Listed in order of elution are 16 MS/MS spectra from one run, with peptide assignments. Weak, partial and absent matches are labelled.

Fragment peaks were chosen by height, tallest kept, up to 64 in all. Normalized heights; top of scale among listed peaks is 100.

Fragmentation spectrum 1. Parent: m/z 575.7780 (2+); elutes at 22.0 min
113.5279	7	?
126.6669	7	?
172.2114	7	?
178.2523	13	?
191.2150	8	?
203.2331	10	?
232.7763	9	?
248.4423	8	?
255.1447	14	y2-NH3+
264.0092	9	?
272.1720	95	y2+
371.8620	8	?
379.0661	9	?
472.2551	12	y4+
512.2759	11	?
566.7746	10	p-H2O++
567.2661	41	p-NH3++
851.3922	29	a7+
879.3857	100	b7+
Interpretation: RYETEAEPR
Posterior probability: 0.90
Monoisotopic mass: 1149.5415 Da
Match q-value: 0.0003
Protein: Cuticle collagen bli-1 (bli-1, Q09457)
Protein positions: 769-777

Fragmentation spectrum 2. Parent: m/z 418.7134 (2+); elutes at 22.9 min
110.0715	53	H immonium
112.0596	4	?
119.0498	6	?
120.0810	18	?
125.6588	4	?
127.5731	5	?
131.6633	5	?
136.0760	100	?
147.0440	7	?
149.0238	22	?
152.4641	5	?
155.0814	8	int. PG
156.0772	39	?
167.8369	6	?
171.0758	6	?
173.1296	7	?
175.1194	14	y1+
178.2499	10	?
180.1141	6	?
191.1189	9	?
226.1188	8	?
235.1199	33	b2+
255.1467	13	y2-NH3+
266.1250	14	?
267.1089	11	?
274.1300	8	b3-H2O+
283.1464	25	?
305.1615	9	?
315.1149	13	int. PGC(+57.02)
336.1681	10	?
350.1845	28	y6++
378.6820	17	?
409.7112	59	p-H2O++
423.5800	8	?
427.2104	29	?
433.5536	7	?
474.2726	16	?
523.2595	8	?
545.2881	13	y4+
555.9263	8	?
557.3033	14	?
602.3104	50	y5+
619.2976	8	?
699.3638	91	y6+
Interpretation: HPGC(+57.02)LPR
Posterior probability: 0.99
Monoisotopic mass: 835.4123 Da
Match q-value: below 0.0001
Protein: Uncharacterized protein (tag-18, Q22508)
Protein positions: 11-17

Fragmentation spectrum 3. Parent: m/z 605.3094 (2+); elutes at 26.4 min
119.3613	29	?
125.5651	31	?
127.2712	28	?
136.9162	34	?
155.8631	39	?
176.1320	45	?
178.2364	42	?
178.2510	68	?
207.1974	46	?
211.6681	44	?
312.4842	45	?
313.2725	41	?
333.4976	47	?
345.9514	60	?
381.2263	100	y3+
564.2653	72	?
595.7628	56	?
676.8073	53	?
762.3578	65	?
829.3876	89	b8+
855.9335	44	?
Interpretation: RAAGDNPFPHK
Posterior probability: 0.60
Alternatives: something unlisted, 0.40

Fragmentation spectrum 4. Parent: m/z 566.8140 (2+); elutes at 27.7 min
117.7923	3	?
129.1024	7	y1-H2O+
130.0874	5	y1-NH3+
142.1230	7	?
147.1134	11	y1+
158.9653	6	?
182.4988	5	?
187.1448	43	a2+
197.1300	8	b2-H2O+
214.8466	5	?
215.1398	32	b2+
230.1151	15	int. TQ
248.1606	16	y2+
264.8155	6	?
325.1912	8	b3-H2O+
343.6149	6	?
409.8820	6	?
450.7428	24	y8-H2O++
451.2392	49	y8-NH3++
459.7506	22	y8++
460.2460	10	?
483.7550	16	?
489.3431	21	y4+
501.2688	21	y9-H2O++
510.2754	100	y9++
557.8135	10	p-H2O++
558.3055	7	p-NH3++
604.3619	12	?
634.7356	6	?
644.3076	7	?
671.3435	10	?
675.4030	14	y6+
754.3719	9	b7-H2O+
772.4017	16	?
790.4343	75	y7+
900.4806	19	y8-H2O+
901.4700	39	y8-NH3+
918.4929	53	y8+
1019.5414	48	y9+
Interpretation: ITQDADKLTK
Posterior probability: 0.99
Monoisotopic mass: 1131.6136 Da
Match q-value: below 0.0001
Protein: ABC transporter domain-containing protein (pmp-5, H2L034)
Protein positions: 143-152

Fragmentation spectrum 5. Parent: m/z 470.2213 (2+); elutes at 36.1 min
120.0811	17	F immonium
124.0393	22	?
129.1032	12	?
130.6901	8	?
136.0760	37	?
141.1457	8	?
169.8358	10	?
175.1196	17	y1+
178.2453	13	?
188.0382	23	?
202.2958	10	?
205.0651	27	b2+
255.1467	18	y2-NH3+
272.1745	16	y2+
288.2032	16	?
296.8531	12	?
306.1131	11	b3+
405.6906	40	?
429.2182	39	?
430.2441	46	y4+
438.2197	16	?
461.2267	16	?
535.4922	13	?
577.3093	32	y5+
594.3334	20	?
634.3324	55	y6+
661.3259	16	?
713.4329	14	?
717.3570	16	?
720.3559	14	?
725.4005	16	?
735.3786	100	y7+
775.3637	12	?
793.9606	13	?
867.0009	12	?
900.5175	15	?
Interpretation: GM(+15.99)TGFGTPR
Posterior probability: 0.99
Monoisotopic mass: 938.4280 Da
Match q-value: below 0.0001

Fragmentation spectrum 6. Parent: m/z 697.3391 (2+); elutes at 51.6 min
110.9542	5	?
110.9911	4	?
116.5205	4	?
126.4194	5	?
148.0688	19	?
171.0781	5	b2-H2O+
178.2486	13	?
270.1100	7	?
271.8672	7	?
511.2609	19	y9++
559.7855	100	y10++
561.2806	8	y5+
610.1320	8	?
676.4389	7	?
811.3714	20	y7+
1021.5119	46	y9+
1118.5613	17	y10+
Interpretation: STSPPLSYGQSNR
Posterior probability: 0.90
Monoisotopic mass: 1392.6634 Da
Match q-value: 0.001
Protein: Prion-like (glutamine/asparagine-rich) domain bearing protein pqn-59 (pqn-59, O61708)
Protein positions: 433-445

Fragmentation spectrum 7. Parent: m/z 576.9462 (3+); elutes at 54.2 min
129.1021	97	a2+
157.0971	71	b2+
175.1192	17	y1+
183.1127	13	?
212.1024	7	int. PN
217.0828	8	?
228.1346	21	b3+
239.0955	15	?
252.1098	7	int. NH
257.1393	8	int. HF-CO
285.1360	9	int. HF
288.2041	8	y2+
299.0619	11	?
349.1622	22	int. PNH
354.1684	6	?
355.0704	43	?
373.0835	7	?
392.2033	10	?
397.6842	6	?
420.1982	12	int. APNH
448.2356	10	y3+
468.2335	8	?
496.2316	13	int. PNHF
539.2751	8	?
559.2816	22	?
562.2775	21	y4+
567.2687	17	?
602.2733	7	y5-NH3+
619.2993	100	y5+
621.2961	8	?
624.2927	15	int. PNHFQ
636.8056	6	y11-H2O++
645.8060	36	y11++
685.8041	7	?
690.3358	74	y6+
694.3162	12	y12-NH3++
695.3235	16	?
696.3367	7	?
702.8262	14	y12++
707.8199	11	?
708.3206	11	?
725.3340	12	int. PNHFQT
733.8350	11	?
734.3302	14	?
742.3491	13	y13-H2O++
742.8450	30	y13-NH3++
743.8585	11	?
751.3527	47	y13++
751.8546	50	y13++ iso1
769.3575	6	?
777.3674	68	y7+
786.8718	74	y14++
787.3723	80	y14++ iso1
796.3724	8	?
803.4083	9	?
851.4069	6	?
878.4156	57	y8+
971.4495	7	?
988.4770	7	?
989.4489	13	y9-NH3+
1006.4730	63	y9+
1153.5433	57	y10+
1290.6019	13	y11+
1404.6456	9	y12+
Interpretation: GVAPNHFQTSAGNC(+57.02)LR
Posterior probability: 0.99
Monoisotopic mass: 1727.8162 Da
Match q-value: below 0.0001
Protein: Small ribosomal subunit protein eS19 (rps-19, O18650)
Protein positions: 86-101

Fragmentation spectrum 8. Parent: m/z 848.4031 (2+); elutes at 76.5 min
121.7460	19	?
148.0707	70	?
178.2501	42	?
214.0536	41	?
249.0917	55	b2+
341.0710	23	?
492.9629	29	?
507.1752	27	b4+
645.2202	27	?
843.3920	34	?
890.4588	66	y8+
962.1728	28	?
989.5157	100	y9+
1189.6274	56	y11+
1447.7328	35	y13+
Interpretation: TM(+15.99)EETVVETEGEVVK
Posterior probability: 0.90
Monoisotopic mass: 1694.7920 Da
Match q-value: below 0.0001
Protein: Arrestin C-terminal-like domain-containing protein (arrd-25, Q17624)
Protein positions: 431-445

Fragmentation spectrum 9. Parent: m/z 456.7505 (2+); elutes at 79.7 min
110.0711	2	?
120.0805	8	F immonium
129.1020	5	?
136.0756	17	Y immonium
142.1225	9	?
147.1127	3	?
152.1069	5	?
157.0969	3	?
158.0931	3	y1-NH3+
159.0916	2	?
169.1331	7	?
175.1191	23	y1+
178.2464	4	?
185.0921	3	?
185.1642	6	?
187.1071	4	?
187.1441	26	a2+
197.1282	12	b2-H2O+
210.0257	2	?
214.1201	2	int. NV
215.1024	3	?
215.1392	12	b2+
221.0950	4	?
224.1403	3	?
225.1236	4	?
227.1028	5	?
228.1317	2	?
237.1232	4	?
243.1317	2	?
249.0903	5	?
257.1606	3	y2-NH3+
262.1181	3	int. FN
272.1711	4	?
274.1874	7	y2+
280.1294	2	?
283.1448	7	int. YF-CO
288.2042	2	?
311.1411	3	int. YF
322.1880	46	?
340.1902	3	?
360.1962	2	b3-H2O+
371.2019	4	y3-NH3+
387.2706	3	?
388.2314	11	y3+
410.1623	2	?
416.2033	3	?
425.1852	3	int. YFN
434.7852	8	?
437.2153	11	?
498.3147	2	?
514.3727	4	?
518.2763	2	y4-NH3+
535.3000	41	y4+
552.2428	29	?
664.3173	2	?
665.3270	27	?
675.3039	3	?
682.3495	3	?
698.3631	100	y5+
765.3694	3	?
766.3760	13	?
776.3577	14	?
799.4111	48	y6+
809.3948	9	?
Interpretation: LTYFNVR
Posterior probability: 0.99
Monoisotopic mass: 911.4865 Da
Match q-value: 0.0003

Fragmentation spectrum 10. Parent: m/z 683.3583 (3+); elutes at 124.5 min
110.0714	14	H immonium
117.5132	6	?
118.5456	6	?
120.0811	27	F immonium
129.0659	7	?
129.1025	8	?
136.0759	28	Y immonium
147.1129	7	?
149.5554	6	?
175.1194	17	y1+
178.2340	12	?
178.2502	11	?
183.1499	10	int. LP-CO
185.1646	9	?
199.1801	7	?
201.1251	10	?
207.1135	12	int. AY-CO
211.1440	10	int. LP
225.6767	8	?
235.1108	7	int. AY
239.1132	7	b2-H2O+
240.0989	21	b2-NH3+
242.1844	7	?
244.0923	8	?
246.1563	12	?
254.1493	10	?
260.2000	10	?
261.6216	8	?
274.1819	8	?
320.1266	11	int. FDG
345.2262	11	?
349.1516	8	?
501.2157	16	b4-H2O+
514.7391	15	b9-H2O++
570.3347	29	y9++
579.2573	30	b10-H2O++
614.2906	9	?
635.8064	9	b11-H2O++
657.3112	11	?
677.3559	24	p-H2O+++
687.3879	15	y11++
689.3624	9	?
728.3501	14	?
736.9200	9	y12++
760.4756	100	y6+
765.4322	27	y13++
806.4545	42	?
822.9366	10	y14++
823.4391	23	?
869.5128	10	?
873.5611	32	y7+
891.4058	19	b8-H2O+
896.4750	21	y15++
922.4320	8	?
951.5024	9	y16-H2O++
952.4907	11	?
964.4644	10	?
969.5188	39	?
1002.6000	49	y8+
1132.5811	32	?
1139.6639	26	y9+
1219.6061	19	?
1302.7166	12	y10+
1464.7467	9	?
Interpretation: QQFDGVAYHELPLVYIR
Posterior probability: 0.99
Monoisotopic mass: 2047.0527 Da
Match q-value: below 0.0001
Protein: Ribosomal protein S11 (mrps-11, Q23155)
Protein positions: 87-103

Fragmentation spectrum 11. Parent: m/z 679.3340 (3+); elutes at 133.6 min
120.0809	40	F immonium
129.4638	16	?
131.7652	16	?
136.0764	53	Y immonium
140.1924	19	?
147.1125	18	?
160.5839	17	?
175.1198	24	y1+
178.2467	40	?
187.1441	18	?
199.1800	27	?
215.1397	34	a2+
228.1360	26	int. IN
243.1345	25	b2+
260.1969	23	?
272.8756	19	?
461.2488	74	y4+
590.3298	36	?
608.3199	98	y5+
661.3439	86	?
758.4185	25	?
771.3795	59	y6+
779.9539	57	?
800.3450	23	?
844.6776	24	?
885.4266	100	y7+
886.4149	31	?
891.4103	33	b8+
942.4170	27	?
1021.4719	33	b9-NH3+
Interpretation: LETFQNTGFINYFGTQR
Posterior probability: 0.90
Monoisotopic mass: 2034.9799 Da
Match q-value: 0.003
Protein: Putative pseudouridine synthase B0024.11 (B0024.11, Q17426)
Protein positions: 258-274

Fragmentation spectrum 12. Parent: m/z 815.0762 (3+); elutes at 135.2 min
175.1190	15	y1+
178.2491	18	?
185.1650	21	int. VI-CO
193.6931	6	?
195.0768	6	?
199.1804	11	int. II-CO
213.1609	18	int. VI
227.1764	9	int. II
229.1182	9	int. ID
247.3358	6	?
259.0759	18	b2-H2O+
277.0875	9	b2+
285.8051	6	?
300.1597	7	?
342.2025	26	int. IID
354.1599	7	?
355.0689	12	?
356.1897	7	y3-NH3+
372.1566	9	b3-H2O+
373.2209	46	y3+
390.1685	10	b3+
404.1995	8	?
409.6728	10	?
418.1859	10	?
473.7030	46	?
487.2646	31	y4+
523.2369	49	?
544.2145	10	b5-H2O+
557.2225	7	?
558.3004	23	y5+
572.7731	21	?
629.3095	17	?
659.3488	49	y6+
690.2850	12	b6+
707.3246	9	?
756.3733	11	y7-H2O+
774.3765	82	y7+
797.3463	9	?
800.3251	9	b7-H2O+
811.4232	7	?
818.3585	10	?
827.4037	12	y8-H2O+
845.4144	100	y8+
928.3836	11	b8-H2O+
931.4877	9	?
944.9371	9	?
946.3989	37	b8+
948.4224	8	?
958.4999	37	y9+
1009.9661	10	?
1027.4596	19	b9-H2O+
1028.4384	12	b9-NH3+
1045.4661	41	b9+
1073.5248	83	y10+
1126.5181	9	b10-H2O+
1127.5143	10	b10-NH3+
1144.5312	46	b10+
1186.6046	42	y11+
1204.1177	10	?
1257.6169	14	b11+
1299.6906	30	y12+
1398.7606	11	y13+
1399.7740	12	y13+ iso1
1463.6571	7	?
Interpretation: EM(+15.99)IGDQQQVVIIDLADTANPTR
Posterior probability: 0.99
Monoisotopic mass: 2442.2061 Da
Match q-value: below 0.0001
Protein: Probable clathrin heavy chain 1 (chc-1, P34574)
Protein positions: 40-61

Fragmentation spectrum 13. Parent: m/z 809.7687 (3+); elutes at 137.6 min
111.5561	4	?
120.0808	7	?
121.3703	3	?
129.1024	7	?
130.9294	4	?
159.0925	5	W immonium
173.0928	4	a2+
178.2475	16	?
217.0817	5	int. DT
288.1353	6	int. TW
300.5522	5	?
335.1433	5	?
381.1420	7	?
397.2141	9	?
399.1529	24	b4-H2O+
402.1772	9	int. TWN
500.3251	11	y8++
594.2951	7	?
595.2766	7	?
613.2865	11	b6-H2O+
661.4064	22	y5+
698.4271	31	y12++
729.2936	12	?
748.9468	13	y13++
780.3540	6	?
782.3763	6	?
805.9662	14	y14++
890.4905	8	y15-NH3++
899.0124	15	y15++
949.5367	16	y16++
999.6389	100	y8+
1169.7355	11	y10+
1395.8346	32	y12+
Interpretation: EADTLTWNTPEGIPIKPLYLR
Posterior probability: 0.90
Monoisotopic mass: 2426.2846 Da
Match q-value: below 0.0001
Protein: Probable methylmalonyl-CoA mutase, mitochondrial (mmcm-1, Q23381)
Protein positions: 44-64

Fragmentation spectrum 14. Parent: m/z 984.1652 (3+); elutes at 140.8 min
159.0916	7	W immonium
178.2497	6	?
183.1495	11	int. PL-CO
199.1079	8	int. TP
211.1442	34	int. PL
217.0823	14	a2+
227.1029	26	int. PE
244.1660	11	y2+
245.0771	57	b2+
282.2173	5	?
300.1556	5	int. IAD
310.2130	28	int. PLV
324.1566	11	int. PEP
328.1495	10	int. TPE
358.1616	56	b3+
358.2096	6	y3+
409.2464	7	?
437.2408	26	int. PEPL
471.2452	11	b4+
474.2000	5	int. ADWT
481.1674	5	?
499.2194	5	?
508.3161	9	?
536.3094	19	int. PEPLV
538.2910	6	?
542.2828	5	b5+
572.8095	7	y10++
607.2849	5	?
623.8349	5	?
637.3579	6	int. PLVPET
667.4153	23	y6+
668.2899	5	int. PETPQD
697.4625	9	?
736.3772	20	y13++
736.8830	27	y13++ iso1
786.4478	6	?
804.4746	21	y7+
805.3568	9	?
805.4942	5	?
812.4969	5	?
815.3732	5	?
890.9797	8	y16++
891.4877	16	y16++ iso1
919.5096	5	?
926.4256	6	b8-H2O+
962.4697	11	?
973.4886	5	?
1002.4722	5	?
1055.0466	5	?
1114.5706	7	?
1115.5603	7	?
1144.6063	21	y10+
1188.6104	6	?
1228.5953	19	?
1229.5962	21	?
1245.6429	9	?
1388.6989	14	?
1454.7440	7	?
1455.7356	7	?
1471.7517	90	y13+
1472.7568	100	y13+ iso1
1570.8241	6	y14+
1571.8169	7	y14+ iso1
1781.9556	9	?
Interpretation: DELIADWTPEPLVPETPQDHPVLNPK
Posterior probability: 0.99
Monoisotopic mass: 2949.4760 Da
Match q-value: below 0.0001
Protein: Serine palmitoyltransferase 1 (sptl-1, P91079)
Protein positions: 46-71

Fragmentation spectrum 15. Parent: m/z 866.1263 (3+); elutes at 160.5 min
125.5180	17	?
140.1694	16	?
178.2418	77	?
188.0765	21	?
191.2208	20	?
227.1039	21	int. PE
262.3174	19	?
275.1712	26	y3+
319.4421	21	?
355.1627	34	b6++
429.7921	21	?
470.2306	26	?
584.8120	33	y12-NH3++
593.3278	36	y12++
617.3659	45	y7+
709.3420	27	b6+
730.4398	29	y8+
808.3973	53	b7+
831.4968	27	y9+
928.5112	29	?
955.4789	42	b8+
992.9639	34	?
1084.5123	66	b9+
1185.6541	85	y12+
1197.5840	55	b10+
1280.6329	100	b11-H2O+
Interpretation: (-17.03)-QPYLSHVFELTLPEQTLGATIGAK
Posterior probability: 0.90
Monoisotopic mass: 2595.3585 Da
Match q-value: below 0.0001
Protein: Coronin-7 (pod-1, K8ESK9)
Protein positions: 340-363

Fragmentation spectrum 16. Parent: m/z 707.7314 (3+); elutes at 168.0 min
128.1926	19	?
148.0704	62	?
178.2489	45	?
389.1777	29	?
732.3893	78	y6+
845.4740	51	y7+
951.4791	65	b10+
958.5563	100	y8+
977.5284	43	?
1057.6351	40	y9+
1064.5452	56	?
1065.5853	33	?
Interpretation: VPPGAETVAELVIIEDIVTR
Posterior probability: 0.90
Monoisotopic mass: 2120.1729 Da
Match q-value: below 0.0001
Protein: LIN-24 (Twenty-four) Like (lntl-1, H2KYP1)
Protein positions: 197-216

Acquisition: The sample originates from Caenorhabditis elegans. The study asks how two protective Pseudomonas isolates from the natural C. elegans microbiota change the host proteome. Wild-type worms were raised on peptone-free medium plates with lawns of P. lurida MYb11, P. fluorescens MYb115 or the control E. coli OP50, and were harvested as young adults, with four biological replicates per diet. Recorded for this sample: material: whole body; genotype: wild type; treatment: Escherichia coli OP50 (control); time: 12 h post L4 (young adult); medium: peptone-free medium plates. For digestion, trypsin was used. Which instrument and fragmentation? Orbitrap Fusion Lumos and HCD.